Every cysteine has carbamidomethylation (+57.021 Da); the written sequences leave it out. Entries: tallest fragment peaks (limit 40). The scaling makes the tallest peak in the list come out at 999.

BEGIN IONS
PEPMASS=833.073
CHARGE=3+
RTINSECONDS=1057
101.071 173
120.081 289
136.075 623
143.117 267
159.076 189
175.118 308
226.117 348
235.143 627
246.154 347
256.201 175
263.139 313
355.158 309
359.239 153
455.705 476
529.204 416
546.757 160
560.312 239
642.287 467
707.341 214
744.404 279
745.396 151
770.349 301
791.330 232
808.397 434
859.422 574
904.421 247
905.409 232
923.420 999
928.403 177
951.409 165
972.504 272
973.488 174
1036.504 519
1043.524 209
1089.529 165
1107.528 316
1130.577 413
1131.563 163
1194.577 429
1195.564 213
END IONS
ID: [Carbamyl]-VYPQEMIQTGISAIDTM[Oxidation]NSIAR
Posterior probability: 0.35
Close rivals: -
Annotation: 175.118 = y1, 246.154 = y2, 359.239 = y3, 560.312 = y5, 707.341 = y6, 808.397 = y7, 923.420 = y8, 1036.504 = y9, 1107.528 = y10, 1194.577 = y11, 791.330 = b6, 904.421 = b7, 859.422 = y8-CH4SO, 905.409 = y8-H2O, 972.504 = y9-CH4SO, 1089.529 = y10-H2O, 1130.577 = y11-CH4SO, 642.287 = b5-H2O, 159.076 = internal TG, 226.117 = internal PQ, 355.158 = internal PQE, 101.071 = immonium Q, 136.075 = immonium Y

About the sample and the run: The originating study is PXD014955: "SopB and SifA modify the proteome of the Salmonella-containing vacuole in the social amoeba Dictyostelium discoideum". Species listed for the study: Dictyostelium discoideum and Salmonella enterica subsp. enterica serovar Typhimurium str. 14028S. The study asks how the Salmonella Typhimurium effectors SopB and SifA remodel the Salmonella-containing vacuole in the amoeba Dictyostelium discoideum. Fractions enriched in the vacuoles were isolated from amoebae infected with wild-type, sopB or sifA bacteria and analysed by gel-fractionated shotgun proteomics. Experimental condition: fraction: gel slice 5. The digestion used trypsin. The mass spectrometer used was Q Exactive, with HCD as the fragmentation method.